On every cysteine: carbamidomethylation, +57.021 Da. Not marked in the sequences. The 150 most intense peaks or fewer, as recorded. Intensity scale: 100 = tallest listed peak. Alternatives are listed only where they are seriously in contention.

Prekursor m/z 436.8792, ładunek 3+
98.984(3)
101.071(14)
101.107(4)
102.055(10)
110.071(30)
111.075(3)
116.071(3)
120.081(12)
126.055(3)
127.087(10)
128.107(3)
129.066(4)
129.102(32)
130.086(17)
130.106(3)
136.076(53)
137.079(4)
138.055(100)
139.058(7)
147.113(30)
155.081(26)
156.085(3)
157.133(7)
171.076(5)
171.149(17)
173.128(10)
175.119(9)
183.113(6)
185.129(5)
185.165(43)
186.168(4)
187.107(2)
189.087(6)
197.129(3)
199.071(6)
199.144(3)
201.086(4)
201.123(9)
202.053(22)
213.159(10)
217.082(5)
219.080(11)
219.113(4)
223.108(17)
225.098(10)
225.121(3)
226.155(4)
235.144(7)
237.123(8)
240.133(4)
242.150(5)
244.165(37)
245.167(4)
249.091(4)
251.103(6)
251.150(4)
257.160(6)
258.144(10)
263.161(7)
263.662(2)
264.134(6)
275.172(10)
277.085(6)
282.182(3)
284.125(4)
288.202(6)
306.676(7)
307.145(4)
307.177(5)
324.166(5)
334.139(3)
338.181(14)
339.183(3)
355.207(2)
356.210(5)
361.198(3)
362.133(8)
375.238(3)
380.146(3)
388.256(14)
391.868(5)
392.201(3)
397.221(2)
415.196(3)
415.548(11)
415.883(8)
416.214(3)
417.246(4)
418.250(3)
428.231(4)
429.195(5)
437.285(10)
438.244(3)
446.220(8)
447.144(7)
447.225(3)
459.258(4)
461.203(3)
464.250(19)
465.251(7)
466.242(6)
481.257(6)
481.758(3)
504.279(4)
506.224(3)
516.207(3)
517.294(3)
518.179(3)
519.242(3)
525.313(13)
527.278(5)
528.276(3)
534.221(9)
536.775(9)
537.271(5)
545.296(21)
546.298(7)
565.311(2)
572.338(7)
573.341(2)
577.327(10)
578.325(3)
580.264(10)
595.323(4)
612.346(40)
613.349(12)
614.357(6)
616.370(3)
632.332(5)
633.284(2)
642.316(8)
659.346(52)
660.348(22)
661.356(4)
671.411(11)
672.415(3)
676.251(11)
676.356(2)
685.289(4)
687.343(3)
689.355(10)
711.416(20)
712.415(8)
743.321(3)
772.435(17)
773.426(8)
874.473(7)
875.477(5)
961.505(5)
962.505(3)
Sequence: AM[Oxidation]ESYVSHLQK (99%)
Modifications: oxidation on M2
Chemical formula: C56H89N15O19S
Theoretical neutral mass: 1307.6180 Da
Matched intensity: 39%
Bond coverage: 9 of 10
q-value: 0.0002
Observed mass: 1307.616 Da
Order taken from the database: A1-M2
Peak annotations: imm(Y) (136.076), y5 (612.346), y1-H2O (129.102), imm(H) (110.071), y1 (147.113), b2-CH4SO (155.081), y6 (711.416), y1-NH3 (130.086), imm(Q) (101.071), y3 (388.256), internal SHL (338.181), y4 (525.313), y5 M+1 (613.349), b2 (219.080), precursor-CH4SO+++ (415.548), y2 (275.172), imm(E) (102.055), y2-NH3 (258.144), y9-H2O++ (536.775), b5-CH4SO (534.221), y6 M+1 (712.415), precursor-CH4SO+++ M+1 (415.883), internal ESY-H2O (362.133), y5++ (306.676), y7 (874.473), y4++ (263.161), y5 M+2 (614.357), internal SHLQ (466.242), y2-H2O (257.160), y8++ (481.257), y8 (961.505), y6++ (356.210), y5++ M+1 (307.177), y7 M+1 (875.477), internal VSH (324.166), imm(Y) M+1 (137.079), y5-NH3 (595.323), imm(K) (101.107), b3-CH4SO (284.125), precursor-CH4SO+++ M+2 (416.214), internal SHL M+1 (339.183), b2-CH4SO M+1 (156.085), internal ESY (380.146), y8 M+1 (962.505), imm(H) M+1 (111.075), y1-H2O M+1 (130.106), y8++ M+1 (481.758), y4++ M+1 (263.662), b6-CH4SO (633.284)

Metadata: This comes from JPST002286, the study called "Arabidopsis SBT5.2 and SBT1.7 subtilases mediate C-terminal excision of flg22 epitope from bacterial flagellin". Recorded for this sample: organism: Arabidopsis thaliana; strain: Columbia; material: native 2D gel piece of submerged culture medium; genotype: wild type; medium: B5 liquid medium with 1% sucrose; extract: in-gel Lys-C/trypsin digest. Digestion was done with trypsin. Fragmentation by HCD; spectra measured on Q Exactive.